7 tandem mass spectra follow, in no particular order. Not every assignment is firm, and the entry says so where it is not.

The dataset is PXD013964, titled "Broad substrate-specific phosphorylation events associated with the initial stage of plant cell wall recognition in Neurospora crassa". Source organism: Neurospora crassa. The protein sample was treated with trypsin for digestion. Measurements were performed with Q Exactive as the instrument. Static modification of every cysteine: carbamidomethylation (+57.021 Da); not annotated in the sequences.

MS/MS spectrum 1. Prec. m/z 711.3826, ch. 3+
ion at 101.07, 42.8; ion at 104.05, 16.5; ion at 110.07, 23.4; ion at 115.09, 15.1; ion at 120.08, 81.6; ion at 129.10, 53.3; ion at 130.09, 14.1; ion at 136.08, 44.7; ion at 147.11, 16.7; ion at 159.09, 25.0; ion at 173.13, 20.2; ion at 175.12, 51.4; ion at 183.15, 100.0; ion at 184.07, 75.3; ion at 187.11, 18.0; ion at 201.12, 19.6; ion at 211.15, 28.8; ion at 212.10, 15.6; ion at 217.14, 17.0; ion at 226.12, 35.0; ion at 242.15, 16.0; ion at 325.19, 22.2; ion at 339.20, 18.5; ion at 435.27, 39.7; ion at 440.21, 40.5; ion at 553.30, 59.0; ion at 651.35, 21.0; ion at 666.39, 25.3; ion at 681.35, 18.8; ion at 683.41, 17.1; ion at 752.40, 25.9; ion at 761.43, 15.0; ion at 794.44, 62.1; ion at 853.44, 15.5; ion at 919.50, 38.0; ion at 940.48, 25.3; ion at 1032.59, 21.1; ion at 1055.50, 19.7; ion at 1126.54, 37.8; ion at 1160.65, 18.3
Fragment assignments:
mz,ion
101.07,Imm-Q
120.08,Imm-F
175.12,y1
183.15,a2
211.15,b2
212.10,internal PN
226.12,internal QP
242.15,internal IQ
325.19,b3
339.20,internal IQP
435.27,y3
440.21,internal PNLD
553.30,b5
651.35,y5
666.39,b6
681.35,internal PNLDIQ
752.40,y6
794.44,b7
853.44,y7
940.48,y8
1055.50,y9
1126.54,y10
Proposed peptides:
- IPNLDIQPIADSTTTDLFR as its M+2 isotope (prob. 99%)

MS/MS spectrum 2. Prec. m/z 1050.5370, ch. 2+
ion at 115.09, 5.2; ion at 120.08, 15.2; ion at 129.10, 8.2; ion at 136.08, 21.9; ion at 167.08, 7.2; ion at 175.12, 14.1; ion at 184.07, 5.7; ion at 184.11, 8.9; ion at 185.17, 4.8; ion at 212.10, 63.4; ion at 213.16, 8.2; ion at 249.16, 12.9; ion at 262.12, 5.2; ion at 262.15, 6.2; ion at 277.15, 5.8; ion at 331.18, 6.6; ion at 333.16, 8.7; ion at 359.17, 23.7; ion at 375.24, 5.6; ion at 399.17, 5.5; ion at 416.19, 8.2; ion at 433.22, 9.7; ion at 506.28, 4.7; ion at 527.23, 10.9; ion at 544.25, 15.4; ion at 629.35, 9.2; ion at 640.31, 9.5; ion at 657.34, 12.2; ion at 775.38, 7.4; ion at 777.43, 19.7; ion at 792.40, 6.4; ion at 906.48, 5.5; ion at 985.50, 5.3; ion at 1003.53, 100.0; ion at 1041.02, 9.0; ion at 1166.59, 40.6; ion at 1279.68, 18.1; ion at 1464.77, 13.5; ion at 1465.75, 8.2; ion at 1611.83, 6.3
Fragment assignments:
mz,ion
120.08,Imm-F
136.08,Imm-Y
175.12,y1
184.11,internal PN-CO
212.10,internal PN
249.16,a2
262.12,internal NF
262.15,y2
277.15,b2
333.16,internal FGQ
359.17,internal PNF
375.24,y3
416.19,internal PNFG
506.28,y4
544.25,internal PNFGQ
657.34,internal PNFGQL
777.43,y7
906.48,y8
1003.53,y9
1166.59,y10
1279.68,y11
1464.77,y13
1611.83,y14
Proposed peptides:
- LYPNFGQLYPEGTLMLSR as its M+1 isotope (prob. 95%)

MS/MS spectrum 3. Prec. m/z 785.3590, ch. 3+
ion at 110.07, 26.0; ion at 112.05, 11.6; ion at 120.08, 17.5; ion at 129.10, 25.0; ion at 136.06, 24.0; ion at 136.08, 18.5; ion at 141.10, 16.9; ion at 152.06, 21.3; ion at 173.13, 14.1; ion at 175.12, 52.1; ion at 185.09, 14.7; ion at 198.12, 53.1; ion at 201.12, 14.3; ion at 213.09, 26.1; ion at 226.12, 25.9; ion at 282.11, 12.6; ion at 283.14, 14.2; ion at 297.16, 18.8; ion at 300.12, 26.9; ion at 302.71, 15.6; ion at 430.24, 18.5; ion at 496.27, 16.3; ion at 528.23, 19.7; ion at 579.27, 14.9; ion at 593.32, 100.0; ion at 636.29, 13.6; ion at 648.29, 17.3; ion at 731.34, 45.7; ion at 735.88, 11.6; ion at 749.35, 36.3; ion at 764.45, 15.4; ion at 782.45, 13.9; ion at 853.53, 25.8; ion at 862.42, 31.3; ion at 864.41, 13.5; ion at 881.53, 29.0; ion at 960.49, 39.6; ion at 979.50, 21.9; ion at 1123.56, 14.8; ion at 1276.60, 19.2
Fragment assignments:
mz,ion
110.07,Imm-H
173.13,internal SL-CO
175.12,y1
185.09,internal PS
201.12,internal SL
213.09,internal PD
282.11,internal PDS-H2O
297.16,y5++
300.12,internal PDS
496.27,y4
528.23,internal PDSLD
579.27,b5
593.32,y5
648.29,b6-H2O
749.35,b7-H2O
782.45,b8-H3PO4
862.42,b8-H2O
864.41,y8-H3PO4
881.53,b9-H3PO4
979.50,b9
1276.60,y12-H3PO4
Proposed peptides:
- RLS[Phospho]AASTIVPDSLDSS[Phospho]PPSHR as its M+1 isotope (prob. 65%)
- RLS[Phospho]AASTIVPDSLDS[Phospho]SPPSHR as its M+1 isotope (prob. 15%)
- RLS[Phospho]AASTIVPDS[Phospho]LDSSPPSHR as its M+1 isotope (prob. 5%)
- another sequence or form (prob. 15%)

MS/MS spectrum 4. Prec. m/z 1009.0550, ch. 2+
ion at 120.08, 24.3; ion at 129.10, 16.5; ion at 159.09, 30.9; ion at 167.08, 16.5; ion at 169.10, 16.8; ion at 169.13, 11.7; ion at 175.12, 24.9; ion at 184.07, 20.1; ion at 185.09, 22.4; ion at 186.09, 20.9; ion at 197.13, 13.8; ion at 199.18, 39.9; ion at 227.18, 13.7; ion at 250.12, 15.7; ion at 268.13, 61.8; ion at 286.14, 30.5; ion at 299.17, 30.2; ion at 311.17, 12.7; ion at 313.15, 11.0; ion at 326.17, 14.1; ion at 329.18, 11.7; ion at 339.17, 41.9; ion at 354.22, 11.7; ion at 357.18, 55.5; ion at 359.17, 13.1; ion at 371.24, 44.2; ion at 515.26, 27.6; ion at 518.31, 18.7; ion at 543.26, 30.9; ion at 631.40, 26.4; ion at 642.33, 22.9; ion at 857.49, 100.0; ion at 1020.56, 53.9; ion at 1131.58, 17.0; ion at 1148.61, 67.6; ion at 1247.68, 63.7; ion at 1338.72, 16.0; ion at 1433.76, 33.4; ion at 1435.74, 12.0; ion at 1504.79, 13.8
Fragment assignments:
mz,ion
120.08,Imm-F
159.09,Imm-W
167.08,internal PS-H2O
169.13,internal PV-CO
175.12,y1
185.09,internal PS
197.13,internal PV
199.18,a2
227.18,b2
268.13,internal PST-H2O
286.14,internal PST
354.22,y3-NH3
357.18,internal PSTA
359.17,internal TAW
371.24,y3
518.31,y4
543.26,internal PSTAW
631.40,y5
642.33,internal PSTAWV
857.49,y7
1020.56,y8
1131.58,y9-NH3
1148.61,y9
1247.68,y10
1433.76,y11
1504.79,y12
Proposed peptides:
- IIPSTAWVQYPELFPVR as its M+1 isotope (prob. 99%)

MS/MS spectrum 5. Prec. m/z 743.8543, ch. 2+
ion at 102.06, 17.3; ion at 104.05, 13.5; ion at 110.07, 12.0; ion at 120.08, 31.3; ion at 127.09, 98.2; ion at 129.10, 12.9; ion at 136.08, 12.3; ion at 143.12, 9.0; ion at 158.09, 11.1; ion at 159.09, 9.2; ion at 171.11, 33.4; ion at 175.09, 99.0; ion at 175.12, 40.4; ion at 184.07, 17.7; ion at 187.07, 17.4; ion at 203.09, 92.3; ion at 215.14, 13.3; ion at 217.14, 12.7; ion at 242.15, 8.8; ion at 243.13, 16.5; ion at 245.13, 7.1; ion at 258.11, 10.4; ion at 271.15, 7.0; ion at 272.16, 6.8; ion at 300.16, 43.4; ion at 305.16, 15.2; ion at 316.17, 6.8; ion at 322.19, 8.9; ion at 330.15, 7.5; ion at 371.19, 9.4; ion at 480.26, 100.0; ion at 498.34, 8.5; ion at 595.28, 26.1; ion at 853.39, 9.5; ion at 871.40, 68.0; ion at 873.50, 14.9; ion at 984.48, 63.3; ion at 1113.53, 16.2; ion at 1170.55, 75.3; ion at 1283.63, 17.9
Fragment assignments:
mz,ion
102.06,Imm-E
104.05,Imm-M
120.08,Imm-F
143.12,internal LG-CO
158.09,y1-NH3
171.11,internal LG
175.09,a2
175.12,y1
187.07,internal GE
203.09,b2
215.14,internal EL-CO
217.14,internal ML-CO
243.13,internal EL
245.13,internal ML
300.16,internal LGE
305.16,y2-NH3
316.17,b3
322.19,y2
480.26,y4
595.28,y5
853.39,y7-H2O
871.40,y7
984.48,y8
1113.53,y9
1170.55,y10
1283.63,y11
Proposed peptides:
- AMLGELEFDSAFR as its M+1 isotope (prob. 99%)

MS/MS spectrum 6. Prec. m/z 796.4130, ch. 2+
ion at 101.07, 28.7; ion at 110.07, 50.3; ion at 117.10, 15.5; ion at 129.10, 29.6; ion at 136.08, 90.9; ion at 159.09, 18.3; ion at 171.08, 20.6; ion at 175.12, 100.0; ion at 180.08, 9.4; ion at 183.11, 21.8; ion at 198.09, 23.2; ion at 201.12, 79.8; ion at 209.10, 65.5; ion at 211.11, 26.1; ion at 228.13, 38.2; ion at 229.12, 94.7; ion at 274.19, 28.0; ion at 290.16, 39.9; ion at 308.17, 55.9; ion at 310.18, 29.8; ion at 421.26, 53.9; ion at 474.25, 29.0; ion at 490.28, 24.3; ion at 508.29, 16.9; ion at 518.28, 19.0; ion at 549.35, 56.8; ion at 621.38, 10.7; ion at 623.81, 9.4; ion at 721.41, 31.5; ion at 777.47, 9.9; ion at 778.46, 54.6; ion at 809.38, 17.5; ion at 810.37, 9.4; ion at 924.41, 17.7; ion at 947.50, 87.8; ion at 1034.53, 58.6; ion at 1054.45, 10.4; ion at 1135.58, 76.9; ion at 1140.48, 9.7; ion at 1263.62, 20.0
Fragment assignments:
mz,ion
101.07,Imm-Q
175.12,y1
201.12,a2
211.11,b2-H2O
228.13,internal VQ
229.12,b2
274.19,y2
310.18,b3-H2O
421.26,y3
474.25,y8++
549.35,y4
623.81,y11-NH3++
721.41,y6
947.50,y8
1034.53,y9
1135.58,y10
1263.62,y11
Proposed peptides:
- EVVQTSPEGDKFVR as its M+1 isotope (prob. 99%)

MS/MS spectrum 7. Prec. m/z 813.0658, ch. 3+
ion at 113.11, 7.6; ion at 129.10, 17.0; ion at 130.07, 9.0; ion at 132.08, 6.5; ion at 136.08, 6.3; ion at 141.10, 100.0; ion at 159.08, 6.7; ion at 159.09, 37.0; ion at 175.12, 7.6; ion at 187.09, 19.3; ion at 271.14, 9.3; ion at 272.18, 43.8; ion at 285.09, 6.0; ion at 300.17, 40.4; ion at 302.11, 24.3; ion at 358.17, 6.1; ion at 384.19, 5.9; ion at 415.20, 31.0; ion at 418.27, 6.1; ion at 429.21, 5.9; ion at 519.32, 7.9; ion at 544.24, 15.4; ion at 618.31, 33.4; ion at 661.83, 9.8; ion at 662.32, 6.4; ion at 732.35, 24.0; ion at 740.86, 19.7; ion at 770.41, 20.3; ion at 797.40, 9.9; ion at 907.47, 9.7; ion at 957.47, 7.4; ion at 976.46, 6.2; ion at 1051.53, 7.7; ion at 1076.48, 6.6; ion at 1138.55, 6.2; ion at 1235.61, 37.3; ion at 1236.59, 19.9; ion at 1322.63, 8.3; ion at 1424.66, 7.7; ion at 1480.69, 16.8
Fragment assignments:
mz,ion
129.10,y1-H2O
159.08,internal AS
159.09,Imm-W
272.18,a2
300.17,b2
302.11,internal WD
415.20,b3
418.27,y4
519.32,y5
618.31,y13++
661.83,y14++
732.35,y16-NH3++
740.86,y16++
770.41,y8
797.40,y17++
907.47,y9
957.47,b9
976.46,y21++
1051.53,y11
1138.55,y12
1235.61,y13
1322.63,y14
1480.69,y16
Proposed peptides:
- IWDASGN[Deamidated]VIGTSPSGSHGGHTASIK (prob. 75%)
- IWDASGNVIGTSPSGSHGGHTASIK as its M+1 isotope (prob. 15%)